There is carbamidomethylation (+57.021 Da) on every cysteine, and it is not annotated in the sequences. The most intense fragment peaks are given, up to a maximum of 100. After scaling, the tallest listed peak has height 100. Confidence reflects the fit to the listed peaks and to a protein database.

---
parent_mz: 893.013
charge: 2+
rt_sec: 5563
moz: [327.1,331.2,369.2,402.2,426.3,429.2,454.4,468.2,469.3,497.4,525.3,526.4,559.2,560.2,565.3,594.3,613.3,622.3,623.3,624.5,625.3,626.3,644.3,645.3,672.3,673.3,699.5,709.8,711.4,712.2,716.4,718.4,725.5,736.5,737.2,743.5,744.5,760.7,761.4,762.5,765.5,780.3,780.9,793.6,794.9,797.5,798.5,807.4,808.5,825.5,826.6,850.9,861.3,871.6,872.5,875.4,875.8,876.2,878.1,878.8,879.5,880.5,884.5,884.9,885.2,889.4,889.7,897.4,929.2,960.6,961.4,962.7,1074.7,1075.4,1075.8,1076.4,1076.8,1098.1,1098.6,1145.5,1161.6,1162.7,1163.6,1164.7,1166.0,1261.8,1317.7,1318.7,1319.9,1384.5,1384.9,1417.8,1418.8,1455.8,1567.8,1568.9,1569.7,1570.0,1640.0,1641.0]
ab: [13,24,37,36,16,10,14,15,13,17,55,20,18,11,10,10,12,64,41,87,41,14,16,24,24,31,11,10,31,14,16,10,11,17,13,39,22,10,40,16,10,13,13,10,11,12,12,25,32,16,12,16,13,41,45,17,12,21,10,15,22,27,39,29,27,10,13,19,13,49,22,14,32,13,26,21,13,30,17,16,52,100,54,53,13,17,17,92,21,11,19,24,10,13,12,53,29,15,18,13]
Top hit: AVVVVGVSNAPGLGYAIAK - 99%
Chemical formula: C82H137N21O23; Calculated monoisotopic mass: 1784.0196 Da; Cleavages seen: 12 of 18; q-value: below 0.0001; From protein: Uncharacterized protein (AB1Y20_021467, A0AB34JK76); Protein positions: 48-66; Species: Prymnesium parvum; Observed mass: 1784.011 Da
Peak identities:
331.2  y3
402.2  y4
565.3  y5
622.3  y6
889.4  y9
960.6  y10
1074.7  y11
1161.6  y12
1317.7  y14
369.2  b4
468.2  b5
525.3  b6
624.5  b7
711.4  b8
825.5  b9
1567.8  b17
718.4  y7-NH3
807.4  b9-H2O
879.5  b10-NH3
497.4  a6
526.4  b6 M+1
625.3  b7 M+1
712.2  b8 M+1

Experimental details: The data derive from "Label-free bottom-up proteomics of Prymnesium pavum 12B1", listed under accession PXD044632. Taxon: Prymnesium parvum. Sample details: strain: 12B1; material: lyophilized cell pellet; extract: tryptic peptides (urea/SDS lysate). The proteins underwent trypsin digestion. These are CID spectra acquired on Orbitrap Fusion. MS2 resolution: low (0.5 m/z tolerance).